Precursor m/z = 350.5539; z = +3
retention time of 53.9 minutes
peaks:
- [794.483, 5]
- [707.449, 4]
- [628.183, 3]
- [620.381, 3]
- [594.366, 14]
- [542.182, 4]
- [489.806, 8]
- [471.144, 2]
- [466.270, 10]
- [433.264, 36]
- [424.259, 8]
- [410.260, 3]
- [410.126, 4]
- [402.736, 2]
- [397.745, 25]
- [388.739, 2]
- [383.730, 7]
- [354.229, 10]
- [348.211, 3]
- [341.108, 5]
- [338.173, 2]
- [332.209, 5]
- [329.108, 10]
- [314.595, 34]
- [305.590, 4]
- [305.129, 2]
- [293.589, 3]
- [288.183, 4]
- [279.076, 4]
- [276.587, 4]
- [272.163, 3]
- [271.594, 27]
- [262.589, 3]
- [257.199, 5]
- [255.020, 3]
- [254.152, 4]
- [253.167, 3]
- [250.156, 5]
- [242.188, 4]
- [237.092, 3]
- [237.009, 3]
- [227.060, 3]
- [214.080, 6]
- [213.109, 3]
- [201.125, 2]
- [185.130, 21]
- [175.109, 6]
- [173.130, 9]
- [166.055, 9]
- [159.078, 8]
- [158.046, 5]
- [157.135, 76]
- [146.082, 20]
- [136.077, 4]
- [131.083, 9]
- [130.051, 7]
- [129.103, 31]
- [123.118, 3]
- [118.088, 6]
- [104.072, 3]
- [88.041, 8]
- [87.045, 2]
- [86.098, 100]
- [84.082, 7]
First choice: ALASLKKYGV - confident
Monoisotopic mass: 1048.6281 Da
Error: +11.2 ppm
Bonds covered: 9 of 9
Source protein: Serine palmitoyltransferase 1 (SPTLC1, O15269)
Taxon: Homo sapiens
Order not fixed by the main ion series: none
Peak annotations: imm K-NH3 84.082, imm L/I 86.098, y1 118.088, AS-CO internal 131.083, imm Y 136.077, a2 157.135, AS internal 159.078, SL-CO internal 173.130, y2 175.109, b2 185.130, SL internal 201.125, LK internal 242.188, LAS-H2O internal 254.152, KK internal 257.199, LAS internal 272.163, y3 338.173, y6²⁺ 354.229, y7-H2O²⁺ 388.739, y7²⁺ 397.745, y8-H2O²⁺ 424.259, y8²⁺ 433.264, y4 466.270, y9²⁺ 489.806, y5 594.366, y6 707.449, y7 794.483

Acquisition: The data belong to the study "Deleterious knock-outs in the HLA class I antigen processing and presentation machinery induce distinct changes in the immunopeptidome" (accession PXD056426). The sample was sourced from Homo sapiens. Sample conditions: strain: HAP1; material: cultured cells; extract: HLA class I immunopeptides (W6/32 immunoprecipitation). Was there a digestion step? No, the peptides were measured without protease treatment. Acquired on Q Exactive HF with HCD.